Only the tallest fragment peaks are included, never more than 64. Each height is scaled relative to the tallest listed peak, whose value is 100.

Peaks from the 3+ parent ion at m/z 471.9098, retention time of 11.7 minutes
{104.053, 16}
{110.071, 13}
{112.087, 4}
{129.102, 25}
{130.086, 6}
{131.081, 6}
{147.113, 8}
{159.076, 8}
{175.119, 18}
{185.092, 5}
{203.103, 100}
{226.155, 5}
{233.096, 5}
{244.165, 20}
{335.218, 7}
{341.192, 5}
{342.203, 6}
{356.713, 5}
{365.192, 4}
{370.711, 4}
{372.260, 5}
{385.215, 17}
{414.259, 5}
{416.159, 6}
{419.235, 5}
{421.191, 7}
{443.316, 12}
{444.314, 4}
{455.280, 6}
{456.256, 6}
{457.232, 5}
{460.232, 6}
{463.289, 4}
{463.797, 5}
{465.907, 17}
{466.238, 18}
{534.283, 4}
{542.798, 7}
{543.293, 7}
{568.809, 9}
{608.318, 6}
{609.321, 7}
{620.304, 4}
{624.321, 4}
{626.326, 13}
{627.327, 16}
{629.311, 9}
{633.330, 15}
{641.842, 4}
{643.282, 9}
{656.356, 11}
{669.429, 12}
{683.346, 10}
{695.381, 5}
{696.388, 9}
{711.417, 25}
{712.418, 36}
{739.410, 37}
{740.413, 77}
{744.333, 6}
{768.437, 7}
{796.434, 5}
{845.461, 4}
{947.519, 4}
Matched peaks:
175.12 y1
342.20 y7^3
385.22 y8^3
641.84 y9^2
620.30 b9^2
568.81 y8-NH3^2
633.33 y9-NH3^2
233.10 a2
465.91 precursor-H2O^3
466.24 precursor-NH3^3
104.05 immonium M
110.07 immonium H
112.09 immonium R-NH3
Peptide: MEERWHTLRR
Certainty: uncertain, 60%
Competing matches: something unlisted (uncertain, 40%)

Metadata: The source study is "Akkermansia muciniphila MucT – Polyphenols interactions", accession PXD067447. Sample species: Akkermansia muciniphila ATCC BAA-835. Recorded for this sample: strain: MucT (ATCC BAA-835); material: cells; medium: basal medium; treatment: vehicle control; time: 21 h. Peptides were generated by digestion with trypsin. Fragment spectra were generated by HCD and measured on Orbitrap Exploris 480.